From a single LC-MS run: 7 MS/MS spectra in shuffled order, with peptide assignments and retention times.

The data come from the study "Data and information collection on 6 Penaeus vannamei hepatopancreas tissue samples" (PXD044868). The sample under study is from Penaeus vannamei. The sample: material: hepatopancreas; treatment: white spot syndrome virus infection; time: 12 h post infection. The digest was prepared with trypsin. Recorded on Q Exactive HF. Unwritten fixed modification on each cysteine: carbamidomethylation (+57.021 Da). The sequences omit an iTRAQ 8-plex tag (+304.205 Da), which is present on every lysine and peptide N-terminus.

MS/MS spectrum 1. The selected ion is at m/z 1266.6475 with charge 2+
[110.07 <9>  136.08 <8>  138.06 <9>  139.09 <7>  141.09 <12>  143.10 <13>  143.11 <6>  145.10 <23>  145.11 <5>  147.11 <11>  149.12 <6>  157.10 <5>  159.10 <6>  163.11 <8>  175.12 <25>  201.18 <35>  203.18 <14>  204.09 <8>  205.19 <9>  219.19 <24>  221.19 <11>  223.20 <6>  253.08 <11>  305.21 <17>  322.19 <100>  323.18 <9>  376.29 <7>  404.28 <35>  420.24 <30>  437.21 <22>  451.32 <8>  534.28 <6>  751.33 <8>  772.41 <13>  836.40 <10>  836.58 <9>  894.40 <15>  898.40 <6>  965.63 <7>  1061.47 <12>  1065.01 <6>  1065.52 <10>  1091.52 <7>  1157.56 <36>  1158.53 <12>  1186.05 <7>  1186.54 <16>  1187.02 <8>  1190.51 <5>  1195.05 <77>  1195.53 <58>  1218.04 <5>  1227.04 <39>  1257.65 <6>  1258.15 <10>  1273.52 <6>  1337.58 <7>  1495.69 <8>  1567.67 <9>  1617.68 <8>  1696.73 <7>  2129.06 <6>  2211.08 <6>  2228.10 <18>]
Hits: {"VKETEFEYFAQDDFR": "99%"}
Explained peaks: [(136.08, "imm. Y"), (175.12, "y1"), (322.19, "y2"), (376.29, "a1"), (404.28, "b1"), (437.21, "y3"), (751.33, "y6"), (836.58, "b2"), (898.40, "y7"), (965.63, "b3"), (1061.47, "y8"), (1065.01, "y14 2+"), (1065.52, "y14 2+ 13C"), (1190.51, "y9"), (1257.65, "parent-H2O 2+"), (1258.15, "parent-NH3 2+"), (1337.58, "y10"), (1567.67, "y12"), (1696.73, "y13"), (2211.08, "b13")]
tR = 47.1 min

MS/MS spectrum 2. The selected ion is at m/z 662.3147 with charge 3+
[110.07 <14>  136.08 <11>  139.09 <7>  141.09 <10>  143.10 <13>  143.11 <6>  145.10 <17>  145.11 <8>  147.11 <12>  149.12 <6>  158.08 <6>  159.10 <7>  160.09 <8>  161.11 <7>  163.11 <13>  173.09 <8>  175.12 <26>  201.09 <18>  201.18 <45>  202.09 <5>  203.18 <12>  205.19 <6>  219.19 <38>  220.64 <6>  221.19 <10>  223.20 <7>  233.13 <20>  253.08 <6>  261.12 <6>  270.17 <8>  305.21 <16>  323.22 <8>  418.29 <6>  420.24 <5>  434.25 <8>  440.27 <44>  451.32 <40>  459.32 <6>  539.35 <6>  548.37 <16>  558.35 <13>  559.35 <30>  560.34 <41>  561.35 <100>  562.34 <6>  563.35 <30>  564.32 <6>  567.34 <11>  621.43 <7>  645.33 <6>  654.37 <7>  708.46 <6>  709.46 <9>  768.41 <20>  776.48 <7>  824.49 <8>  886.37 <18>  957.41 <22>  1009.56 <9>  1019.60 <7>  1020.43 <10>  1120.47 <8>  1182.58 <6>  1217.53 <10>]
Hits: {"YVSNPYASCETYAR": "99%"}
Explained peaks: [(136.08, "imm. Y"), (175.12, "y1"), (440.27, "a1"), (539.35, "a2"), (567.34, "b2"), (654.37, "b3"), (768.41, "b4"), (886.37, "y7"), (957.41, "y8"), (1120.47, "y9"), (1217.53, "y10")]
tR = 27.6 min

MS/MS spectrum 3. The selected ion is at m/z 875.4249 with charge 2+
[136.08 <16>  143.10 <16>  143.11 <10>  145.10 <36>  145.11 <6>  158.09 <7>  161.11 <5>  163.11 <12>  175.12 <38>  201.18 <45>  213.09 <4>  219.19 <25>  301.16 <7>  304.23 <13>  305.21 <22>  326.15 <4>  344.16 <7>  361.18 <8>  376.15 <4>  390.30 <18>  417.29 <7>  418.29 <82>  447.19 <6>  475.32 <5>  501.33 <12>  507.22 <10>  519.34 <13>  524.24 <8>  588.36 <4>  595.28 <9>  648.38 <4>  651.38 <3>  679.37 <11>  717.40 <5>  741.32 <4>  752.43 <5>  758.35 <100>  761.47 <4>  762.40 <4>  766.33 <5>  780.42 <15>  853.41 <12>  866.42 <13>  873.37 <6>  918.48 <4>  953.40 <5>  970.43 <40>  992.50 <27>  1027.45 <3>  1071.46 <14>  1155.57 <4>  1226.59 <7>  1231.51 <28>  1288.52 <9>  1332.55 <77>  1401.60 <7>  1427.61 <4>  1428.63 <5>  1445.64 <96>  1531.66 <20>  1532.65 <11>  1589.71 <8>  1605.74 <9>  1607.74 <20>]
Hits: {"LTCTPDYAYGER": "99%"}
Explained peaks: [(136.08, "imm. Y"), (158.09, "y1-NH3"), (175.12, "y1"), (213.09, "int. PD"), (305.21, "whole tag"), (344.16, "y3-NH3"), (361.18, "y3"), (376.15, "int. PDY"), (390.30, "a1"), (418.29, "b1"), (447.19, "int. PDYA"), (501.33, "b2-H2O"), (507.22, "y4-NH3"), (519.34, "b2"), (524.24, "y4"), (595.28, "y5"), (651.38, "a3"), (679.37, "b3"), (741.32, "y6-NH3"), (752.43, "a4"), (758.35, "y6"), (762.40, "b4-H2O"), (780.42, "b4"), (866.42, "parent-H2O 2+"), (873.37, "y7"), (953.40, "y8-NH3"), (970.43, "y8"), (992.50, "b6"), (1071.46, "y9"), (1155.57, "b7"), (1226.59, "b8"), (1231.51, "y10"), (1332.55, "y11")]
tR = 34.1 min

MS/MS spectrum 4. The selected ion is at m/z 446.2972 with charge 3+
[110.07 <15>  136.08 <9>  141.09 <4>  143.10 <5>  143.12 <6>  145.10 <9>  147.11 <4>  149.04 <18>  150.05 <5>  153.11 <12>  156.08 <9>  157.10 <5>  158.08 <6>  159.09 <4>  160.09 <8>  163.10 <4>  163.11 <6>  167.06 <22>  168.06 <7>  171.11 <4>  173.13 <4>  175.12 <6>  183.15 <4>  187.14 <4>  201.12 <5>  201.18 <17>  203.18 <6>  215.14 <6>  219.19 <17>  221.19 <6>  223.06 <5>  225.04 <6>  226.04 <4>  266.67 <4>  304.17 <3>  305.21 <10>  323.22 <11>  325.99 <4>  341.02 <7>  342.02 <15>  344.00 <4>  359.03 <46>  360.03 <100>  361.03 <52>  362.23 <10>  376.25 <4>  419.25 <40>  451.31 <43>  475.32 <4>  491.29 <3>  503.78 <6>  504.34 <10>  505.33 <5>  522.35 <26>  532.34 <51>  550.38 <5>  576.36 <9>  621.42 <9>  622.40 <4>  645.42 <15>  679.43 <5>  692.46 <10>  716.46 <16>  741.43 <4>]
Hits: {"NILAVAK": "99%"}
Explained peaks: [(305.21, "whole tag"), (419.25, "b1"), (451.31, "y1"), (504.34, "a2"), (522.35, "y2"), (532.34, "b2"), (621.42, "y3"), (645.42, "b3"), (692.46, "y4"), (716.46, "b4")]
tR = 36.5 min

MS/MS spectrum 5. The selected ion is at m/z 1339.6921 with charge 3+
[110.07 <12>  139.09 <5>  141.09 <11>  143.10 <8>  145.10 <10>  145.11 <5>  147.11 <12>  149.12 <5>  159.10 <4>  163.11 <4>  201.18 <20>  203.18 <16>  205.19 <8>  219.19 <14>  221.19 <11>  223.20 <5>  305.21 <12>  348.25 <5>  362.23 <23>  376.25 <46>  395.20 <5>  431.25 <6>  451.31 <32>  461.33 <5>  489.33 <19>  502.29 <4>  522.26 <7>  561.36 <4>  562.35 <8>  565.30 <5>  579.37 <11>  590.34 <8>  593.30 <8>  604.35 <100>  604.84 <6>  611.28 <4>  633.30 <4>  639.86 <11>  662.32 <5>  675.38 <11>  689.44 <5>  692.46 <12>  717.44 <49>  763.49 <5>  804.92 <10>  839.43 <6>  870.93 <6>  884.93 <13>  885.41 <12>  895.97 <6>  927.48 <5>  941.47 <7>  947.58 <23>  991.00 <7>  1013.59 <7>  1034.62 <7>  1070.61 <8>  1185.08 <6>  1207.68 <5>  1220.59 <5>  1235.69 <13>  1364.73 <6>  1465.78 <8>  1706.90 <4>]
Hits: {"AIDIPAQGHAASGDCIVSGWGALTEGGSSPSALQK": "99%"}
Explained peaks: [(110.07, "imm. H"), (348.25, "a1"), (376.25, "b1"), (451.31, "y1"), (461.33, "a2"), (489.33, "b2"), (561.36, "y2-H2O"), (562.35, "y2-NH3"), (579.37, "y2"), (604.35, "b3"), (639.86, "b10 2+"), (675.38, "b11 2+"), (689.44, "a4"), (692.46, "y3"), (717.44, "b4"), (763.49, "y4"), (804.92, "b14 2+"), (884.93, "b15 2+"), (941.47, "b16 2+"), (947.58, "y6"), (991.00, "b17 2+"), (1013.59, "b7"), (1034.62, "y7"), (1070.61, "b8"), (1207.68, "b9"), (1235.69, "y10"), (1364.73, "y11"), (1465.78, "y12"), (1706.90, "y15")]
tR = 48.4 min

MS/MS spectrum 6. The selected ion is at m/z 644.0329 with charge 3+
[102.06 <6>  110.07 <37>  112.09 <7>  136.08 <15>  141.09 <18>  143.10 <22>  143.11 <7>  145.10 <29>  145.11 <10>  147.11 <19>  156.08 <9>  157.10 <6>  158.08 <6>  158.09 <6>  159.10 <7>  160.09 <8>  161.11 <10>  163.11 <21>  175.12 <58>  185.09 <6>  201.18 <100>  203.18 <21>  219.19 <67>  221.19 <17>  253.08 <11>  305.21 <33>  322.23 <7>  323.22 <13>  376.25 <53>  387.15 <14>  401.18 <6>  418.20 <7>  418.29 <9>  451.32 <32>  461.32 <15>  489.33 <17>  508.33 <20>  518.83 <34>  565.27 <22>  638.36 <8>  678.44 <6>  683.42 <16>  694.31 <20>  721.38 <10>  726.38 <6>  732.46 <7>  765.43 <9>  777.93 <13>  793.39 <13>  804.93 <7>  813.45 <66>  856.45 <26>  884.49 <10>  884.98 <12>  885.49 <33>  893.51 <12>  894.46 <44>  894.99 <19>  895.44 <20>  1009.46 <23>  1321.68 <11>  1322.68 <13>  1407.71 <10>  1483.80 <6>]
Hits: {"ALKDTVEFNER": "99%"}
Explained peaks: [(102.06, "imm. E"), (112.09, "imm. R-NH3"), (158.09, "y1-NH3"), (175.12, "y1"), (376.25, "b1"), (401.18, "y3-NH3"), (418.20, "y3"), (461.32, "b3 2+"), (489.33, "b2"), (518.83, "b4 2+"), (565.27, "y4"), (638.36, "parent-NH3 3+"), (683.42, "b7 2+"), (694.31, "y5"), (721.38, "y9 2+"), (777.93, "y10 2+"), (793.39, "y6"), (1009.46, "y8")]
tR = 33.8 min

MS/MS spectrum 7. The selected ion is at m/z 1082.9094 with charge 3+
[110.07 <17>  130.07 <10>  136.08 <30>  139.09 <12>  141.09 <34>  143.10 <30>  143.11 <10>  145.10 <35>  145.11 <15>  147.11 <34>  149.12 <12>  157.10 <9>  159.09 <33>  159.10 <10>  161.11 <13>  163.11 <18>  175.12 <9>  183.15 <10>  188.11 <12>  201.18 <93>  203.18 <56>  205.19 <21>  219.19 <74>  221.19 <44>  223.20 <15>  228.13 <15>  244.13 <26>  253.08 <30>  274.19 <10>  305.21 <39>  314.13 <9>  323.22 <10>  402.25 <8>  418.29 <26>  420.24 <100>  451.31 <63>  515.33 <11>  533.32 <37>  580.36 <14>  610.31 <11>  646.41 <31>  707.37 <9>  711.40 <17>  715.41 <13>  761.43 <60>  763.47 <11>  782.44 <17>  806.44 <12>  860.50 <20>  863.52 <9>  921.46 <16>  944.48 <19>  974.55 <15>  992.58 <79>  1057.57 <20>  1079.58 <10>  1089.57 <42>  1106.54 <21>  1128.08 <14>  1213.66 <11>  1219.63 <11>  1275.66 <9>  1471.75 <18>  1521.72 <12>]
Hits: {"DLLDVNDWMDEATKPLAMEK": "99%"}
Explained peaks: [(159.09, "imm. W"), (420.24, "b1"), (451.31, "y1"), (533.32, "b2"), (580.36, "y2"), (646.41, "b3"), (711.40, "y3"), (761.43, "b4"), (763.47, "y8 2+"), (782.44, "y4"), (860.50, "b5"), (863.52, "y10 2+"), (974.55, "b6"), (992.58, "y6"), (1079.58, "y13 2+"), (1089.57, "b7"), (1128.08, "b14 2+"), (1275.66, "b8"), (1521.72, "b10")]
tR = 54.5 min